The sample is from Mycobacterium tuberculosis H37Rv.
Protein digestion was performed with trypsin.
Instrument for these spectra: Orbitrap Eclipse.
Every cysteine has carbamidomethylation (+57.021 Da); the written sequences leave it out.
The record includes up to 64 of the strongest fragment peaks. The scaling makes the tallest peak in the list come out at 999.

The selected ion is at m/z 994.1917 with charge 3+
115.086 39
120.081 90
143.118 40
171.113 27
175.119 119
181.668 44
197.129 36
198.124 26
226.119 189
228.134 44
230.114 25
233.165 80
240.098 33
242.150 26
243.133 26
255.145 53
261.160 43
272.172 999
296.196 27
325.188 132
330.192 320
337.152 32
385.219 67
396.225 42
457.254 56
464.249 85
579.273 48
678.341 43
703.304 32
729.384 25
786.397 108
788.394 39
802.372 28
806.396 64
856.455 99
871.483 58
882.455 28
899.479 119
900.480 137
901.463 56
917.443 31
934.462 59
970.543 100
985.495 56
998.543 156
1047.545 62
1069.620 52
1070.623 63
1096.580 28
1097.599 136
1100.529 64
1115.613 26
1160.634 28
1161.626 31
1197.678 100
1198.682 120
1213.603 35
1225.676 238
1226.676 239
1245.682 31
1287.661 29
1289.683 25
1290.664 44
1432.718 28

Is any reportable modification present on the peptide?
No, nothing to report.

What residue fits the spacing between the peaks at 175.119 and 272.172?
gap=97.053; residue=proline (P); residue mass=97.053

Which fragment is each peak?
120.081: imm F, 143.118: int. GL-CO, 171.113: int. GL, 175.119: y1, 198.124: int. QP-CO, 226.119: int. QP, 228.134: int. VQ, 233.165: int. FL-CO, 255.145: y2-NH3, 261.160: int. FL, 272.172: y2, 325.188: int. VQP, 385.219: b3, 396.225: int. PQVA, 729.384: b6, 786.397: b7, 856.455: y8, 871.483: a8, 882.455: b8-NH3, 899.479: b8, 900.480: b8 iso1, 985.495: y9, 998.543: b9, 1069.620: a10, 1070.623: a10 iso1, 1097.599: b10, 1100.529: y10, 1197.678: a11, 1198.682: a11 iso1, 1213.603: y11, 1225.676: b11, 1226.676: b11 iso1, 1289.683: y24-H2O(2+)

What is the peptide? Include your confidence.
RIDIACGLVVQPQVAFLDEPTTGLDPR
Confidence: very strong, 99%
Other possibilities: none

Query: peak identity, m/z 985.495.
The peak at m/z 985.495 is y9: the last 9 residues (EPTTGLDPR), charge 1+.